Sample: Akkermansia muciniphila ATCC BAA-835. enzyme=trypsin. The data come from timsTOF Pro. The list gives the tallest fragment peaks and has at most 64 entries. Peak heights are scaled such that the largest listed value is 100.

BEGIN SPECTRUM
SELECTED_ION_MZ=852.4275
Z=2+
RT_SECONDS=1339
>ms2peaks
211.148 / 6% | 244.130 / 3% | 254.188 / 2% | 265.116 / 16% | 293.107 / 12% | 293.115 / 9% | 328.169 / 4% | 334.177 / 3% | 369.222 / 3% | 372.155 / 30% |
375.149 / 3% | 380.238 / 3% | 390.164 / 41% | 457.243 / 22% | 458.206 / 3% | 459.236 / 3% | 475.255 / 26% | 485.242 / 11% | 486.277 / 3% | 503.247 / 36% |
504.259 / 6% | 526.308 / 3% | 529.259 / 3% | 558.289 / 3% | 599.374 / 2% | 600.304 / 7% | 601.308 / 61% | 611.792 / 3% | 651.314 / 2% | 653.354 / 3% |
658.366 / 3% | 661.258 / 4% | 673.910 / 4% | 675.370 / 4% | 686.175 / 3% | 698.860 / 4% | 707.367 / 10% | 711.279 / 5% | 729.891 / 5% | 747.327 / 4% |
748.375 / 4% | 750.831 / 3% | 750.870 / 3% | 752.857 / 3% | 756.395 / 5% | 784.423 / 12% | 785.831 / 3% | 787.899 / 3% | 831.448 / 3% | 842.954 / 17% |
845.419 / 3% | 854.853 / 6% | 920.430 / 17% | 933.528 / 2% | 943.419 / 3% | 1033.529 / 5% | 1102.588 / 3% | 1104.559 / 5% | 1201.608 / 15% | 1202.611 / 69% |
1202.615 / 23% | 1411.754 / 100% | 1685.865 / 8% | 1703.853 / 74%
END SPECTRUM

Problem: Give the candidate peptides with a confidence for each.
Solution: EYPIPAIGDDEMLIK
Match probability: 99%
Could also be: n/a

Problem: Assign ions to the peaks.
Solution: 920.430 y8, 1033.529 y9, 1104.559 y10, 1201.608 y11, 601.308 y11++, 1411.754 y13, 787.899 y14++, 293.115 b2, 390.164 b3, 503.247 b4, 600.304 b5, 784.423 b7, 845.419 y7-H2O, 372.155 b3-H2O, 485.242 b4-H2O, 265.116 a2, 475.255 a4, 1703.853 precursor

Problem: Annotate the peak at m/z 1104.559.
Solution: The peak at m/z 1104.559 belongs to y10, i.e. the last 10 residues (AIGDDEMLIK), charge 1+.

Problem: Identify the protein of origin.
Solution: Alcohol dehydrogenase zinc-binding domain protein (Amuc_2116, B2UPP7), residues 20 to 34.